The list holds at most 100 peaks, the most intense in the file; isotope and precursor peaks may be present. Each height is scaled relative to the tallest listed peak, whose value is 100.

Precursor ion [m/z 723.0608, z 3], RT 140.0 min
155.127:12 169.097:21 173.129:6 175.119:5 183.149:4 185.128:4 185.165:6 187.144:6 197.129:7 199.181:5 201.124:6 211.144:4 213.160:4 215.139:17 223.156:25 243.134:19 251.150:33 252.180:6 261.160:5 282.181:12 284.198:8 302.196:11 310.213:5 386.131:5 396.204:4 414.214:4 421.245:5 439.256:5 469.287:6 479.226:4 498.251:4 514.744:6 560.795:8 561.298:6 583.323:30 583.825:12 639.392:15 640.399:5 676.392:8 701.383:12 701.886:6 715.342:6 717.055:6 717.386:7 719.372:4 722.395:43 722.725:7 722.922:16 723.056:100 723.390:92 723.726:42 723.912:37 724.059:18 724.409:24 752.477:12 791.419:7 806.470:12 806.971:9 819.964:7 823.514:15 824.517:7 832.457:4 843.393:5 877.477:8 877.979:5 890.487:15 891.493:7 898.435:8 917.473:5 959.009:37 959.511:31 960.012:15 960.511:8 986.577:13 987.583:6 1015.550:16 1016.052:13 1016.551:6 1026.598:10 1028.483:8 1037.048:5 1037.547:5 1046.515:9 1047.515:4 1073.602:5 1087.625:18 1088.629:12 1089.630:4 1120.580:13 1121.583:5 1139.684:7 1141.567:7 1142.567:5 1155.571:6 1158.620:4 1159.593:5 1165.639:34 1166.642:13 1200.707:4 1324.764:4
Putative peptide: HLYDSVQNALK[Label:13C(6)15N(2)]VDGFGLFK[Label:13C(6)15N(2)] - 99%
Mods: a heavy SILAC label on K11 and a heavy SILAC label on K19 | Monoisotopic mass: 2166.1444 Da | Matched intensity: 48% | Bonds covered: 14 of 18 | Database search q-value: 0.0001 | From protein: Nuclear protein localization protein 4 homolog (Npl4, Q9VBP9) | Taxon: Drosophila melanogaster
Explained peaks: y1 = 155.127, a2 = 223.156, b2 = 251.150, y2 = 302.196, b3-H2O = 396.204, b3 = 414.214, b8²⁺ = 479.226, b9²⁺ = 514.744, y6 = 676.392, b6 = 715.342, prec-H2O³⁺ = 717.055, prec-H2O³⁺+i = 717.386, prec³⁺ = 723.056, prec³⁺+i = 723.390, prec³⁺+2i = 723.726, prec³⁺+3i = 724.059, y7 = 791.419, y15²⁺ = 819.964, b7 = 843.393, y16²⁺ = 877.477, y16²⁺+i = 877.979, y8 = 890.487, y8+i = 891.493, y17²⁺ = 959.009, y17²⁺+i = 959.511, y17²⁺+2i = 960.012, y17²⁺+3i = 960.511, y18²⁺ = 1015.550, y18²⁺+i = 1016.052, y18²⁺+2i = 1016.551, y9 = 1026.598, b9 = 1028.483, y10 = 1139.684, b10 = 1141.567, b10+i = 1142.567, y12 = 1324.764

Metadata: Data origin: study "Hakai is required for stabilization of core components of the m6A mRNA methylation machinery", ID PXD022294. Source organism: Drosophila melanogaster. Sample conditions: strain: S2R+; material: cells; silac mix: Hakai knockdown (heavy) vs lacZ control knockdown (light), forward. Enzyme used for proteolysis: trypsin. Which instrument and fragmentation? Q Exactive Plus and HCD.